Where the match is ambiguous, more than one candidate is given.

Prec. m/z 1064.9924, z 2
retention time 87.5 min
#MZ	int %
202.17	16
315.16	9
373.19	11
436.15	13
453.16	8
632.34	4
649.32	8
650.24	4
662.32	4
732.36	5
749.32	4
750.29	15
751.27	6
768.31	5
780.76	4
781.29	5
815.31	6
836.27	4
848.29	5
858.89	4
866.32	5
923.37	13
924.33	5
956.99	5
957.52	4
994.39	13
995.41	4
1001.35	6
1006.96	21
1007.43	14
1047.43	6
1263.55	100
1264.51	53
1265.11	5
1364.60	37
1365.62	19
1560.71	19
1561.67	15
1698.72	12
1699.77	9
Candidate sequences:
1. SNISS(ph)PVTPTAASSSSTTPTR - 0.90
2. SNIS(ph)SPVTPTAASSSSTTPTR - 0.10
Localization is not certain.
Modified residues: phosphorylation on S5 | Chemical formula: C83H142N25O38P | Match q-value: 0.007
Fragment annotation for the first candidate: 373.19 (y_3 +PTR) | 662.32 (y_6 +STT) | 749.32 (y_7 +S) | 836.27 (y_8 +S) | 923.37 (y_9 +S) | 994.39 (y_10 +A) | 1263.55 (y_13 +PTA) | 632.34 (y_13++) | 1364.60 (y_14 +T) | 1560.71 (y_16 +PV) | 781.29 (y_16++) | 202.17 (b_2 +SN) | 315.16 (b_3 +I) | 866.32 (b_8) | 815.31 (y_17-H3PO4++) | 858.89 (y_18-H3PO4++) | 649.32 (b_6-NH3) | 768.31 (b_8-H3PO4) | 848.29 (b_8-H2O) | 650.24 (b_6-NH3 13C) | 924.33 (y_9 13C) | 995.41 (y_10 13C) | 1264.51 (y_13 13C) | 1365.62 (y_14 13C) | 1561.67 (y_16 13C)

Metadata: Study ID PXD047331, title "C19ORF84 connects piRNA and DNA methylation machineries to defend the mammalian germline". Source organism: Mus musculus. The proteins underwent trypsin digestion. Which instrument and fragmentation? Orbitrap Fusion Lumos and HCD. Low-resolution MS/MS; allow 0.5 m/z on fragment masses.